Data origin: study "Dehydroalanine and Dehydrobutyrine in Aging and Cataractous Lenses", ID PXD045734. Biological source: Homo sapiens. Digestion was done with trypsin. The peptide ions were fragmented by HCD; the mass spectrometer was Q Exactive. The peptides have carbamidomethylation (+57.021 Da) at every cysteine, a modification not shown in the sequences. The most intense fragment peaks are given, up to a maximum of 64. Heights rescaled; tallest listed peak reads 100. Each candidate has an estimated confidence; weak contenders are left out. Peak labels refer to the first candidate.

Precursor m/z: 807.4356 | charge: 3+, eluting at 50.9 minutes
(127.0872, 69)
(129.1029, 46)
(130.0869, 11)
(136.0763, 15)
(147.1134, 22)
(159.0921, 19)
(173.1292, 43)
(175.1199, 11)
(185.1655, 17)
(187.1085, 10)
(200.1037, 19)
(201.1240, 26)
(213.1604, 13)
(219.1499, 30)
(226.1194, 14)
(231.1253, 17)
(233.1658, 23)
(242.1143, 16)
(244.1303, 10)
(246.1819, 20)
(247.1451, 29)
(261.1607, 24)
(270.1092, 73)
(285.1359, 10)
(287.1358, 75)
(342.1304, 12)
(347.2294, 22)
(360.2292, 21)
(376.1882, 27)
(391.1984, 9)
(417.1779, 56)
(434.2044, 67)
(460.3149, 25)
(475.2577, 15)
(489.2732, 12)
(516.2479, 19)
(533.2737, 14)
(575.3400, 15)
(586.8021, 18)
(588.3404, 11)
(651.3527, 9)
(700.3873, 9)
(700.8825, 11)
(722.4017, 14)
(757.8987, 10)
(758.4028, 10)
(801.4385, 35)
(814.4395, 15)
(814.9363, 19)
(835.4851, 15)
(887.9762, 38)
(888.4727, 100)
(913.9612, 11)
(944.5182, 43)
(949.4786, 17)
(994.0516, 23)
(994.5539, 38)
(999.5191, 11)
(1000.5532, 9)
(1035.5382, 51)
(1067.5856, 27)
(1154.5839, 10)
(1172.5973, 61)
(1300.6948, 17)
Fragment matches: 147.1134 [y1], 246.1819 [y2], 347.2294 [y3], 460.3149 [y4], 575.3400 [y5], 801.4385 [y7], 888.4727 [y8], 1035.5382 [y9], 1172.5973 [y10], 586.8021 [y10++], 1300.6948 [y11], 700.3873 [y12++], 757.8987 [y13++], 814.4395 [y14++], 887.9762 [y15++], 944.5182 [y16++], 994.0516 [y17++], 1067.5856 [y18++], 287.1358 [b2], 434.2044 [b3], 533.2737 [b4], 129.1029 [y1-H2O], 130.0869 [y1-NH3], 1154.5839 [y10-H2O], 270.1092 [b2-NH3], 417.1779 [b3-NH3], 516.2479 [b4-NH3], 758.4028 [b12-NH3++], 173.1292 [int(TV-CO)], 185.1655 [int(VI-CO)], 201.1240 [int(TV)], 213.1604 [int(VI)], 219.1499 [int(FV-CO)], 233.1658 [int(IF-CO)], 247.1451 [int(FV)], 261.1607 [int(IF)], 285.1359 [int(HF)], 342.1304 [int(PED)], 360.2292 [int(FVI)], 376.1882 [int(FLD)], 475.2577 [int(FLDV)], 489.2732 [int(IFLD)], 700.8825 [y12++ M+1], 814.9363 [y14++ M+1], 994.5539 [y17++ M+1]
Candidates:
* DK(carb)FVIFLDVKHFSPEDLTVK (confidence 85%)
PTMs: carbamylation on K2
Monoisotopic mass: 2419.2787 Da
Mass error: +2.6 ppm
Share of listed intensity explained: 81%
Source protein: Alpha-crystallin A chain (CRYAA, P02489)
Position in protein: 69-88
Protein's organism: Homo sapiens
Observed mass: 2419.285 Da
Order not shown by the fragments: D1-K2, P14-E15